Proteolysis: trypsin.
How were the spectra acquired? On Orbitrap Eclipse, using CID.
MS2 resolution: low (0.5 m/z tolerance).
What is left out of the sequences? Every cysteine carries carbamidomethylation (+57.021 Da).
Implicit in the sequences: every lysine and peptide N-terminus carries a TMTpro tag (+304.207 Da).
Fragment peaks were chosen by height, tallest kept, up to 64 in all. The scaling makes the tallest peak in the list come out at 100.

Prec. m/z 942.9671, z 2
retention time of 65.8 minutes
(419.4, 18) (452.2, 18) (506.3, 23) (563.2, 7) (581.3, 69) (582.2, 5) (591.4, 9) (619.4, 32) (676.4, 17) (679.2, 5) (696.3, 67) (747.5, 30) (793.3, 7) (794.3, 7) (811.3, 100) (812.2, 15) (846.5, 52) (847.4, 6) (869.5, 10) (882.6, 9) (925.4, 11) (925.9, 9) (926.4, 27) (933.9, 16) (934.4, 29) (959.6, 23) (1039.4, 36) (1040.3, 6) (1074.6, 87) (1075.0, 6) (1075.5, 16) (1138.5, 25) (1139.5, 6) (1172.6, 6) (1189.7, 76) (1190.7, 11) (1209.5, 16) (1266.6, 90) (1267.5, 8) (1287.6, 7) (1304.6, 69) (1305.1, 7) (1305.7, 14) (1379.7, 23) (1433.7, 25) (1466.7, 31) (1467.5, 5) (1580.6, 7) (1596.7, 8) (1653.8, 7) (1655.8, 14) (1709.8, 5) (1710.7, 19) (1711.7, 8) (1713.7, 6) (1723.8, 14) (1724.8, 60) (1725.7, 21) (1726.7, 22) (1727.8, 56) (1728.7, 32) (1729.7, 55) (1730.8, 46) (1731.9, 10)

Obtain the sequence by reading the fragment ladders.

With m/z 942.9671 and charge 2+, the precursor has a neutral mass of 1883.920 Da.

The y-ion series, read from the C-terminus, with a start of 19.018 (water plus a proton):
y? 452.2: +433.2 = a gap, left open
y? 581.3: +129.1 = E
y? 696.3: +115.0 = D
y? 811.3: +115.0 = D
y? 926.4: +115.1 = D
y? 1039.4: +113.0 = L/I
y? 1138.5: +99.1 = V
y? 1209.5: +71.0 = A
y? 1266.6: +57.1 = G
y? 1379.7: +113.1 = L/I
y? 1466.7: +87.0 = S
Intact peptide (MH+) less the final y ion: 418.2 = N with the terminal +304.21

We read the b series from the N-terminus, starting from a proton (1.007):
b1 419.4: +418.4 = N with the terminal +304.21
b2 506.3: +86.9 = S
b3 619.4: +113.1 = L/I
b4 676.4: +57.0 = G
b5 747.5: +71.1 = A
b6 846.5: +99.0 = V
b7 959.6: +113.1 = L/I
b8 1074.6: +115.0 = D
b9 1189.7: +115.1 = D
b10 1304.6: +114.9 = D
b11 1433.7: +129.1 = E
b12 1596.7: +163.0 = Y
b13 1710.7: +114.0 = N
Final b -> MH+ less water: 156.2 = R

Spectrum assigned to NSIGAVLDDDEYNR (calc. 1883.919 Da). The masses do not tell L from I, so that choice is not read from the ladders.

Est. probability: 0.99
Marked peaks:
ion	m/z
y3	452.2
y4	581.3
y5	696.3
y6	811.3
y7	926.4
y8	1039.4
y9	1138.5
y10	1209.5
y11	1266.6
y12	1379.7
y13	1466.7
b1	419.4
b2	506.3
b3	619.4
b4	676.4
b5	747.5
b6	846.5
b7	959.6
b8	1074.6
b9	1189.7
b10	1304.6
b11	1433.7
b12	1596.7
b13	1710.7
y4-H2O	563.2
y5-NH3	679.2
y6-H2O	793.3
y6-NH3	794.3
b9-NH3	1172.6
b10-NH3	1287.6
a3	591.4
parent-H2O²⁺	933.9
y4+i	582.2
y6+i	812.2
b6+i	847.4
y8+i	1040.3
y9+i	1139.5
b9+i	1190.7
y11+i	1267.5
y13+i	1467.5
b13+i	1711.7